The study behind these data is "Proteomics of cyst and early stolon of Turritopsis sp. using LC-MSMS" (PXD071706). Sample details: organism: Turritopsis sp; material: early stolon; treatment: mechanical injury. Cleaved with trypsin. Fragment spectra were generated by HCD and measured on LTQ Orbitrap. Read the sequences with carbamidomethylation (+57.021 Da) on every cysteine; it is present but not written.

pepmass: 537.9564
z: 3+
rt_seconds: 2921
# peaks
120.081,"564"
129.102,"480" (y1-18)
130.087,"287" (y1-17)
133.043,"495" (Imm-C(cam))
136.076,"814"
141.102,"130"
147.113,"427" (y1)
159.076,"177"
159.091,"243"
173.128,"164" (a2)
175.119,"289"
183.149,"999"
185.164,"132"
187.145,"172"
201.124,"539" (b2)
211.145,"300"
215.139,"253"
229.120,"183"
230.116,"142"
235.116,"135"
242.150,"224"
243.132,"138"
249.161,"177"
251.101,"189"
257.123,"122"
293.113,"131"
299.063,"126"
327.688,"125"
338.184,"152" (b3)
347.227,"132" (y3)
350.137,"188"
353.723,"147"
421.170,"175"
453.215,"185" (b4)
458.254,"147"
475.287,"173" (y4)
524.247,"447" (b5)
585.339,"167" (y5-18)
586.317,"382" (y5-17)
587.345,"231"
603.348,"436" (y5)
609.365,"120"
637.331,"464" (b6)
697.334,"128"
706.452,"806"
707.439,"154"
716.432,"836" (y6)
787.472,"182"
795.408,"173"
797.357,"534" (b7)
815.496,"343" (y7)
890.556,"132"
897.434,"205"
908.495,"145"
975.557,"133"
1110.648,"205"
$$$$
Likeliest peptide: SLHDALCVLQQTVK, probability 0.99
Modified residues: only the fixed ones
Formula: C69H118N20O22S
Precursor mass error: +1.5 ppm
Backbone bonds with an ion: 11 of 13
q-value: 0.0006
Measured neutral mass: 1610.847 Da